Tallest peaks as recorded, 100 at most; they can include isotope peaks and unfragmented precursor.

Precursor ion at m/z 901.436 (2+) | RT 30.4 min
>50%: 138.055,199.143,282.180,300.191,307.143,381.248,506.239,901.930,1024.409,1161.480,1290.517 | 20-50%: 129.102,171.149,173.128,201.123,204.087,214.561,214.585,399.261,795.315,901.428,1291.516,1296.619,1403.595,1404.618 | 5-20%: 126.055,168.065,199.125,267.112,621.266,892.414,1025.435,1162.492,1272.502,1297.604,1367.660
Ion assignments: 129.102 [y1-H2O+], 171.149 [a2+], 173.128 [internal VT-CO], 199.143 [b2+], 201.123 [internal VT], 282.180 [b3-H2O+], 300.191 [b3+], 307.143 [y2+], 381.248 [b4-H2O+], 399.261 [b4+], 506.239 [y4+], 621.266 [y5+], 795.315 [y6+], 892.414 [precursor-H2O++], 901.428 [precursor++], 1024.409 [y8+], 1161.480 [y9+], 1162.492 [y9+ isotope], 1272.502 [y10-H2O+], 1290.517 [y10+], 1291.516 [y10+ isotope], 1296.619 [b11+], 1367.660 [b12+], 1403.595 [y11+]
Best candidate: VVTVIEHTQC[+71.0371]DAQC[+57.0215]K [good, 90%]
PTMs: propionamide on C10 and carbamidomethylation on C14
Chemical formula: C74H124N22O26S2
Theoretical neutral mass: 1800.8499 Da
Share of listed intensity explained: 75%
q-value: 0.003
Source protein: Platelet-derived growth factor (PDGF) family profile domain-containing protein (DPMN_116218, A0A9D4QTC7)
Protein positions: 153-167
Species: Dreissena polymorpha
Measured neutral mass: 1800.857 Da
Order not fixed by the main ion series: T8-Q9, C14-K15

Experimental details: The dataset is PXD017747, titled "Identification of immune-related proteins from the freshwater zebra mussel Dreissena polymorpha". This one is from Dreissena polymorpha. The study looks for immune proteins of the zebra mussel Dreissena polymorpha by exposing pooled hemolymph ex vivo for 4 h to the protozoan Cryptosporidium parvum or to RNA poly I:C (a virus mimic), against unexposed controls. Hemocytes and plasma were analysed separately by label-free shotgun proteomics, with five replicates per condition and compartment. The protease here was trypsin. Spectrometer: Q Exactive HF.